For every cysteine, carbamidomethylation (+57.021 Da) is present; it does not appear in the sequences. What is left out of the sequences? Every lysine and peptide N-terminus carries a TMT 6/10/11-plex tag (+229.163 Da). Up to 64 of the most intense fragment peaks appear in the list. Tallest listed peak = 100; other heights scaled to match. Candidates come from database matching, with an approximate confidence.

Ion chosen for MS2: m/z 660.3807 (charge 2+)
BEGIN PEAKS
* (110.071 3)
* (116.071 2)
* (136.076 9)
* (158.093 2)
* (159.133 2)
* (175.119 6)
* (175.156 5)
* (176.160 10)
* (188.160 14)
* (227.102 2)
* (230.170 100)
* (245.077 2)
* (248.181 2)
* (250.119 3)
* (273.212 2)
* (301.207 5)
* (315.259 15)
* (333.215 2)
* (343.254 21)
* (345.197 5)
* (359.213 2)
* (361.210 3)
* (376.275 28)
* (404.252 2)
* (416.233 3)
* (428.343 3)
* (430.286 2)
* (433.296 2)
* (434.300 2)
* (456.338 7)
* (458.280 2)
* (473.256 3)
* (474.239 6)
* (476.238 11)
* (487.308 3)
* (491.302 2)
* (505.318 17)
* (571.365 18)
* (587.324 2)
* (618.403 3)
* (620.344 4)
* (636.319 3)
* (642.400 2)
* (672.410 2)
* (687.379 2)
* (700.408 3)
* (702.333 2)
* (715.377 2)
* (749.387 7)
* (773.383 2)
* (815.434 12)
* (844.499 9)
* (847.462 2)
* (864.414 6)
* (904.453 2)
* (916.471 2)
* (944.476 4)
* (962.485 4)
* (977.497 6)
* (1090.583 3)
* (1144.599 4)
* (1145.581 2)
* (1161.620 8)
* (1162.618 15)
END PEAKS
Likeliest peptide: LLDEDEK
Conf.: highly likely
Close rivals: none close
Modifications: only the fixed ones
Calculated monoisotopic mass: 1318.7386 Da
Explained intensity: 58%
Bonds covered: 6 of 6
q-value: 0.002
From protein: Transcription factor SOX-15 (SOX15, O60248)
Observed mass: 1318.747 Da
Annotated peaks: 230.170 whole tag | 376.275 y1 | 343.254 b1 | 571.365 b3 | 505.318 y2 | 315.259 a1 | 815.434 b5 | 456.338 b2 | 749.387 y4 | 977.497 y6 | 864.414 y5 | 620.344 y3 | 944.476 b6 | 700.408 b4 | 487.308 y2-H2O | 428.343 a2 | 672.410 a4

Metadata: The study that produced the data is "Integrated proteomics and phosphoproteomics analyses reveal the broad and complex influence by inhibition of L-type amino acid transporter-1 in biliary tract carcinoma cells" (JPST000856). The specimen is from Homo sapiens. Experimental condition: strain: KKU-213; material: biliary tract cancer cells; extract: whole proteome. Peptides were generated by digestion with trypsin. Spectrometer: Q Exactive.